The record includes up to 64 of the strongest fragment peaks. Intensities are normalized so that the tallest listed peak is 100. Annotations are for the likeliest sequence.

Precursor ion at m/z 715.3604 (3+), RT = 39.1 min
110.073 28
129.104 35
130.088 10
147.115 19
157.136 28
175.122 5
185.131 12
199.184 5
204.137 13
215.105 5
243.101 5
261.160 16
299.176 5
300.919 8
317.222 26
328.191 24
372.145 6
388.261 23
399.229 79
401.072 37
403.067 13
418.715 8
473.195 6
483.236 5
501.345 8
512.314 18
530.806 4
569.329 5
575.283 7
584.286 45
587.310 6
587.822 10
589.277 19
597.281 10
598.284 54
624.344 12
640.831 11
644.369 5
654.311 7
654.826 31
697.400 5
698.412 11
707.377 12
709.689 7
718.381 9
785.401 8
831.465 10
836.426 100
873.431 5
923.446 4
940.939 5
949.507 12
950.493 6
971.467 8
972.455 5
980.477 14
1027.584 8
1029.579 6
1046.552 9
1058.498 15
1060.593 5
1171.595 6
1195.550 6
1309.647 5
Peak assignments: [(110.073, "immonium H"), (129.104, "y1-H2O+"), (130.088, "y1-NH3+"), (147.115, "y1+"), (157.136, "a2+"), (185.131, "b2+"), (299.176, "b3+"), (418.715, "y8++"), (587.310, "y11++"), (589.277, "b12-H2O++"), (598.284, "b12++"), (624.344, "y6+"), (654.826, "b13++"), (709.689, "prec-NH3+++"), (785.401, "b8+"), (836.426, "y8+"), (923.446, "y18++"), (940.939, "b19-H2O++"), (949.507, "y9+"), (971.467, "b10+"), (980.477, "y19++"), (1058.498, "b11+"), (1195.550, "b12+")]
Suggested sequence: AINTGGRN(deam)GESHLPDGSFSVK
Confidence: 85%
Other contenders: none of these - 15%
Chemical formula: C90H142N28O33
Error: +14.0 ppm
Share of listed intensity explained: 47%
Backbone bonds with an ion: 9 of 20
Protein: Organic hydroperoxide resistance protein (RAK27_09545, A0AAW9K668)
Residues: 12-32
Observed mass: 2143.059 Da
Order not shown by the fragments: A1-I2, T4-N8, G9-E10, P14-D15, G16-V20

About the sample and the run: Sample details: material: bacterial cells; medium: meat simulation medium; time: exponential growth phase. Proteolysis: trypsin. Peptides were fragmented with HCD and the spectra were recorded on Q Exactive HF-X.